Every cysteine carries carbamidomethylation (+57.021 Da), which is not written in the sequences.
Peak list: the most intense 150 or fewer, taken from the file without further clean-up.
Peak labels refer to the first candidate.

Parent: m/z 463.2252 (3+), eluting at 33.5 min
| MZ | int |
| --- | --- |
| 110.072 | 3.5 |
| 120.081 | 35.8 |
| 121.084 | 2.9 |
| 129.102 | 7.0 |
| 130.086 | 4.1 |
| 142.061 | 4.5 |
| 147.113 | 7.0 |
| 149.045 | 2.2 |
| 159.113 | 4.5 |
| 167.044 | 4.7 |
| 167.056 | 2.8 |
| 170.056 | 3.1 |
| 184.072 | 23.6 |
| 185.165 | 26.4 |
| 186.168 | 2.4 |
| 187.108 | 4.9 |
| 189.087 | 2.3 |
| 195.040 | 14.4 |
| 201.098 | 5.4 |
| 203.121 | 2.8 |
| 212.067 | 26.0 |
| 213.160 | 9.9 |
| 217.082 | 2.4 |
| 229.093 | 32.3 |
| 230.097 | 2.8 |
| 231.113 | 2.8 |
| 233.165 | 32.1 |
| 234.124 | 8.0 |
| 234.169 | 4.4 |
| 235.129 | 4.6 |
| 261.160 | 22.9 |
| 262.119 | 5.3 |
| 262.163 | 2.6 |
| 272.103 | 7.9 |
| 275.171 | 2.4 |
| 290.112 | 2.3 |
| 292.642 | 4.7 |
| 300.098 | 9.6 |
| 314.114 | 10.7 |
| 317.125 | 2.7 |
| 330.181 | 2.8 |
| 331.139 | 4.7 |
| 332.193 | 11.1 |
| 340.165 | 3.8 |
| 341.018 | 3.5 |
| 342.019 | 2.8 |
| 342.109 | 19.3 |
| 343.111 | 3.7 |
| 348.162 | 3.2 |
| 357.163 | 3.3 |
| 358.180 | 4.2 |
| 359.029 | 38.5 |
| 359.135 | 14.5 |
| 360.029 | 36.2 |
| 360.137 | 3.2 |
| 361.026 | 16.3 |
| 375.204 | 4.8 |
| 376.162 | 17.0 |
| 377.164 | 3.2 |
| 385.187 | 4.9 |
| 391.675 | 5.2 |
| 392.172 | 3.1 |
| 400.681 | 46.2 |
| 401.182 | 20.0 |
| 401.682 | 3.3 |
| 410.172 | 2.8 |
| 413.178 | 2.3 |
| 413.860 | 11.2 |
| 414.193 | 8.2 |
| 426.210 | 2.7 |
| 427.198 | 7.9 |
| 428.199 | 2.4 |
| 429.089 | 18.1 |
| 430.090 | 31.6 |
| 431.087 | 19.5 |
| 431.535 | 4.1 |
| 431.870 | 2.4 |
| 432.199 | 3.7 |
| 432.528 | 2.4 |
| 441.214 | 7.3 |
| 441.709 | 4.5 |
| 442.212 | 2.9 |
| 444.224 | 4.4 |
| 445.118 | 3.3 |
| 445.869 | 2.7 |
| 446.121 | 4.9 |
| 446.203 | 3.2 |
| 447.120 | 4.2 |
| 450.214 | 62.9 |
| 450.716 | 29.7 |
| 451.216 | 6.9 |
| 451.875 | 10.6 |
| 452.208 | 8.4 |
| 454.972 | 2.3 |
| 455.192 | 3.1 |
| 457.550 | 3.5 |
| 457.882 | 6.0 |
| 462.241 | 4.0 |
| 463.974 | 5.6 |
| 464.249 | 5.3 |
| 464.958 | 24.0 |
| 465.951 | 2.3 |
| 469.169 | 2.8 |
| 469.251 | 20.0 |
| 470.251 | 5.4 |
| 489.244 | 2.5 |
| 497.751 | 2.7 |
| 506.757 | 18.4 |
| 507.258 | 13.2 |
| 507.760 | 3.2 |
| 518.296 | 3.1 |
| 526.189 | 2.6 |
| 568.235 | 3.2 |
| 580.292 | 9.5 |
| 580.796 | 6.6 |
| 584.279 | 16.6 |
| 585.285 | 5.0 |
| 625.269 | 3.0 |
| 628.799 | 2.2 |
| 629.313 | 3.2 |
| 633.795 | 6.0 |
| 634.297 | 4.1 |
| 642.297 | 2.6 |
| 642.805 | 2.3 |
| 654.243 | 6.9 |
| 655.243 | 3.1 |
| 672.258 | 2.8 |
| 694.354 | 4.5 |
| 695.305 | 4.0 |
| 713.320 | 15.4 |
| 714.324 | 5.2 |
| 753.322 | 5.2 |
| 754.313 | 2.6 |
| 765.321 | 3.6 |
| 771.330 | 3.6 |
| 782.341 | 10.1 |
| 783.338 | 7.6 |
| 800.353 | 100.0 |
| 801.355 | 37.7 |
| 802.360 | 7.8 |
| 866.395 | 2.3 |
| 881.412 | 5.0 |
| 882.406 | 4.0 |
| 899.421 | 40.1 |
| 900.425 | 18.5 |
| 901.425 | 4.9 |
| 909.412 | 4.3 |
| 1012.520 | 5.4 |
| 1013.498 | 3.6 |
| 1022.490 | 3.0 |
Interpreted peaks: y7 800.353; y8^2 450.214; y7^2 400.681; y8 899.421; y7 iso1 801.355; imm F 120.081; b2 229.093; internal-FL-28 233.165; y8^2 iso1 450.716; internal-LV-28 185.165; b2-17 212.067; internal-FL 261.160; y7^2 iso1 401.182; y4 469.251; y8 iso1 900.425; y9^2 506.757; b3 376.162; y5 584.279; y6 713.320; b3-17 359.135; y9^2 iso1 507.258; y3 332.193; y7-18 782.341; internal-LV 213.160; y10^2 580.292; internal-NF-28 234.124; y7 iso2 802.360; y7-18 iso1 783.338; y8-18^2 441.214; y1 147.113; y1-18 129.102; y8^2 iso2 451.216; y10^2 iso1 580.796; y4 iso1 470.251; a2 201.098; internal-NF 262.119; y7-18^2 391.675; y6 iso1 714.324; y8-18 881.412; y5 iso1 585.285; y8 iso2 901.425; internal-VS 187.108; internal-NFL 375.204; y5^2 292.642; internal-VS-28 159.113; internal-FL-28 iso1 234.169; y1-17 130.086; y6-18 695.305; parent-17^3 457.550; imm H 110.072; y7^2 iso2 401.682; y6^2 357.163; y9^2 iso2 507.760; b3-17 iso1 360.137; b3 iso1 377.164; imm F iso1 121.084; internal-SEDH 469.169; b2 iso1 230.097; y9-18^2 497.751; internal-FL iso1 262.163; b4 489.244; y2 275.171; internal-LV-28 iso1 186.168; internal-SE 217.082; internal-SE-28 189.087; y11-17^2 628.799
Peptide candidates:
- NNFLVSEDHGQK 0.99
Modified residues: none; Formula: C59H90N18O21; Calculated mass: 1386.6528 Da; Precursor mass error: +0.7 ppm; Share of listed intensity explained: 61%; Cleavages seen: 10 of 11; Source protein: Kelch repeat and BTB domain-containing protein 3 (KBTBD3, Q8NAB2); Location: 26-37; Taxon: Homo sapiens; Order taken from the database: none

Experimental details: Source species: Homo sapiens. The digestion used trypsin. The fragmentation method was HCD.